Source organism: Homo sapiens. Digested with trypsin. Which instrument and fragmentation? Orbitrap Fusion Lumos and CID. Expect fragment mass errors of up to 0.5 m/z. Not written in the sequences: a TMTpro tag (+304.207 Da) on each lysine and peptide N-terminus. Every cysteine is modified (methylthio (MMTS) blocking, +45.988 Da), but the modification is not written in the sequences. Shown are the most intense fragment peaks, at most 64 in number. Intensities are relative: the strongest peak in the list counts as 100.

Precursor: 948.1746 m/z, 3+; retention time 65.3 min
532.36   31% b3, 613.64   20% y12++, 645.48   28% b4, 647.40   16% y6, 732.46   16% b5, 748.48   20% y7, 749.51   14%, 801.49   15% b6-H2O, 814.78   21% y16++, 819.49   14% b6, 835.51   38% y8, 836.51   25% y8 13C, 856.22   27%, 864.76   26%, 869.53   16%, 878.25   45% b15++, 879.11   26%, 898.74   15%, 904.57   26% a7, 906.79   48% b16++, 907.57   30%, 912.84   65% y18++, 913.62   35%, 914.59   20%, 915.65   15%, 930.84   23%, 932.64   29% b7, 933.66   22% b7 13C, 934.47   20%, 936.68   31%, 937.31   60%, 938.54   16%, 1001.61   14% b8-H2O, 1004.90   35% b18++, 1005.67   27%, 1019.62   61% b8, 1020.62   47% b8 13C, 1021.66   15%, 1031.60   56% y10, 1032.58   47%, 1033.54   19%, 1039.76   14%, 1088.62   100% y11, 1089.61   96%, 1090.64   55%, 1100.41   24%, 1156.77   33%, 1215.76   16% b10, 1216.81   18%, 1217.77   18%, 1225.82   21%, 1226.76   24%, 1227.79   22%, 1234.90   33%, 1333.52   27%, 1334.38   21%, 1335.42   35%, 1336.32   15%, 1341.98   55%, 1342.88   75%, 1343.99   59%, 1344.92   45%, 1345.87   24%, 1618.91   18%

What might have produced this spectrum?
AGVLSSLSPVNSSNHGPVSTGSLTNR (0.99)

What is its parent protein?
cGMP-inhibited 3',5'-cyclic phosphodiesterase 3B (PDE3B, Q13370), residues 507 to 532.